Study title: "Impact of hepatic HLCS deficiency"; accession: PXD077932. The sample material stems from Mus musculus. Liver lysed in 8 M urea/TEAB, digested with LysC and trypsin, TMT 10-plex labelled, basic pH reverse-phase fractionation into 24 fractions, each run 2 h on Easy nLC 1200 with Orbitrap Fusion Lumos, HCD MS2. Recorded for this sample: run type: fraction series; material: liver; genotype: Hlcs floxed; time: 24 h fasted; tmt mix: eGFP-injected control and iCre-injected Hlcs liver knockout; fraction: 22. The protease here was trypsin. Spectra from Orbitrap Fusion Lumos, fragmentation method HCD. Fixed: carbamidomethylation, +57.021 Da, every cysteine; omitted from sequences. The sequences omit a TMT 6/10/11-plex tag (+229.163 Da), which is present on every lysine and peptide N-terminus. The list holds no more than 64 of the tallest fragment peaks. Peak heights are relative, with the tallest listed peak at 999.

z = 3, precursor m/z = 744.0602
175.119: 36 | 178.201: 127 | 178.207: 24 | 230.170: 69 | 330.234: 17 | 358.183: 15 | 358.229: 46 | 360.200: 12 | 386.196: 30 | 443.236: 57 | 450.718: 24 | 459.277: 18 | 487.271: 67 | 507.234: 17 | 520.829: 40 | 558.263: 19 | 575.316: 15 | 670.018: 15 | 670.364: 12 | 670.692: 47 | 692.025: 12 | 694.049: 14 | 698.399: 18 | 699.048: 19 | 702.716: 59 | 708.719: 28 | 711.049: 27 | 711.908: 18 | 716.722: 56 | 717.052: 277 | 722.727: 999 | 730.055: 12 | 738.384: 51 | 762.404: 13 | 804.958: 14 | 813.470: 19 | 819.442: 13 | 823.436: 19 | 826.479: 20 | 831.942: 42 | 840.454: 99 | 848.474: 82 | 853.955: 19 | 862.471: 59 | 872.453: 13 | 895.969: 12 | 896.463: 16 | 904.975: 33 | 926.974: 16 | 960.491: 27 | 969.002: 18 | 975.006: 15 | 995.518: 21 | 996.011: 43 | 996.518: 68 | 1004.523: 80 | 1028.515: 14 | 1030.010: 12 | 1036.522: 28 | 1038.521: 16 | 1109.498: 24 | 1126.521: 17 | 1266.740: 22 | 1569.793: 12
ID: QEPVKPEEGRDM(ox)ANR (90%)
Elemental formula: C87[13C]8H158N26[15N]2O31S
Calculated mass: 2229.1578 Da
Cleavages seen: 9 of 14
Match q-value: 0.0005
From protein: Transforming protein RhoA (Rhoa, Q9QUI0)
Species: Mus musculus
Precursor neutral mass: 2229.159 Da
Order not fixed by the main ion series: P3-K5, P6-E7, G9-R10, A13-N14
Fragment ions:
  722.727 precursor-CH4SO+++
  840.454 y13-CH4SO++
  230.170 whole tag
  487.271 b2
  862.471 b11++
  443.236 y4-CH4SO
  738.384 precursor-NH3+++
  358.229 b1
  520.829 b5++
  175.119 y1
  1266.740 b7
  558.263 y5-CH4SO
  853.955 b11-NH3++
  698.399 b8++
  459.277 a2
  1126.521 y10-CH4SO
  330.234 a1
  507.234 y4
  804.958 b10++
  872.453 y13++
  360.200 y3